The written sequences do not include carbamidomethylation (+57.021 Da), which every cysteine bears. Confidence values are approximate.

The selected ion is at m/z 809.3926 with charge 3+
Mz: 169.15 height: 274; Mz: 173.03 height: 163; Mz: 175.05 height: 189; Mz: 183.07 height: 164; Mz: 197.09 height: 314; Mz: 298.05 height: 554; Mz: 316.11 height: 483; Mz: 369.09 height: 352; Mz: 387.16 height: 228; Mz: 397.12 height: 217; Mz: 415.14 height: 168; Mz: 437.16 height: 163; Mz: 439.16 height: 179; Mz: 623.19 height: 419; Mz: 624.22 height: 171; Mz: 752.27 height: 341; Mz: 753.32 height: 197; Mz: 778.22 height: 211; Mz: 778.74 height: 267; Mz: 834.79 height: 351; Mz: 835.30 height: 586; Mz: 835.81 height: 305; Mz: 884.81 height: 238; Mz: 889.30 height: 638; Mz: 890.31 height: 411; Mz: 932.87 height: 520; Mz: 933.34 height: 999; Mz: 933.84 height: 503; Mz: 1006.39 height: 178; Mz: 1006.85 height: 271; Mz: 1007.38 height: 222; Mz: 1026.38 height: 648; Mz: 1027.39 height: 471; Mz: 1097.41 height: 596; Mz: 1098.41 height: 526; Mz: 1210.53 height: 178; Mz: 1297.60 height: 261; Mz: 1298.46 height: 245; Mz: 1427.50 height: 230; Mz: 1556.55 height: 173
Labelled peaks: 933.34 = y16++, 1026.38 = y8+, 889.30 = y7+, 1097.41 = y9+, 835.30 = y14++, 298.05 = b3-H2O+, 1098.41 = y9+ isotope, 316.11 = b3+, 1027.39 = y8+ isotope, 623.19 = y5+, 890.31 = y7+ isotope, 752.27 = y6+, 1006.85 = y17++, 778.74 = y13++, 1297.60 = y11+, 1298.46 = y11+ isotope, 884.81 = y15++, 387.16 = a4+, 397.12 = b4-H2O+, 753.32 = y6+ isotope, 175.05 = y1+, 1210.53 = y10+, 624.22 = y5+ isotope, 415.14 = b4+, 183.07 = b2-H2O+, 173.03 = a2+, 437.16 = y3+
Peptide: EADVFPVLEESLAHHEGEYVR
Assignment confidence: confident
Elemental formula: C108H160N28O36
Monoisotopic mass: 2425.1550 Da
Precursor mass error: +0.4 ppm
Intensity explained: 72%
Bond coverage: 15 of 20
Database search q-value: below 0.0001
Source protein: Carboxysome assembly protein CcmM (Tery_3849, Q10XY3)
Protein positions: 627-647

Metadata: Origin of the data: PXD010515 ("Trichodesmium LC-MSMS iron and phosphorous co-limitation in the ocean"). This one is from Trichodesmium erythraeum IMS101. The sample: strain: IMS101. Digested with trypsin. Source instrument: Orbitrap Fusion. Low-resolution MS/MS; allow 0.5 m/z on fragment masses.